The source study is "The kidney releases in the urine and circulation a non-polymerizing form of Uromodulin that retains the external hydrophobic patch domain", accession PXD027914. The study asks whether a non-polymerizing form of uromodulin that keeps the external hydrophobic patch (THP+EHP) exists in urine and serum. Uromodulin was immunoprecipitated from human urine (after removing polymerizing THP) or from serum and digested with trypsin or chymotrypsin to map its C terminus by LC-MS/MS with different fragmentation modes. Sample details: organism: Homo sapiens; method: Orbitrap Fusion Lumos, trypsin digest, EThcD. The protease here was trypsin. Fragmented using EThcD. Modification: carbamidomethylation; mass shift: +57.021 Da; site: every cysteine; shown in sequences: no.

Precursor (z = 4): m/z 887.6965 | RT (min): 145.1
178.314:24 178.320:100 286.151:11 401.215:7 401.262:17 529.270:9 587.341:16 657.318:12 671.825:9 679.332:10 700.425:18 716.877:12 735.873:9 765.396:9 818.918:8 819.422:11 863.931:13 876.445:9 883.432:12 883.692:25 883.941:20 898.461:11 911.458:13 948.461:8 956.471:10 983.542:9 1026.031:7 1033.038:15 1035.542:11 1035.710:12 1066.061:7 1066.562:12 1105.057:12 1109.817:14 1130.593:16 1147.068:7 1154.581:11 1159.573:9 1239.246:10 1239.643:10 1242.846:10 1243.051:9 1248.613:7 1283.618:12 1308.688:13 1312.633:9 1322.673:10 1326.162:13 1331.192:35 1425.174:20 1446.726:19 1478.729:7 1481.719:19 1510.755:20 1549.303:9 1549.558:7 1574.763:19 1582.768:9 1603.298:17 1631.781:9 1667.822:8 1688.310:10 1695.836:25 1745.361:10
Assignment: RLNWLEPGDIEEALNAANAIGDDRLQQQGQGR
Probability correct: 99%
Elemental formula: C149H239N49O52 | Error: +0.1 ppm | Observed mass: 3546.757 Da
Annotated peaks:
1695.836  c31²⁺
1425.174  z27²⁺
1510.755  c27²⁺
1481.719  z28²⁺
1446.726  c26²⁺
700.425  c5
1603.298  c29²⁺
401.262  c3
587.341  c4
1326.162  c24²⁺
863.931  y16²⁺
911.458  b16²⁺
1283.618  z24²⁺
657.318  z6
883.432  prec-NH3⁴⁺
898.461  z8
819.422  b14²⁺ 13C
679.332  y12²⁺
1688.310  z31²⁺
956.471  y18²⁺
1582.768  y29²⁺
1631.781  z30²⁺
735.873  y13²⁺
983.542  c8
818.918  b14²⁺
948.461  z18²⁺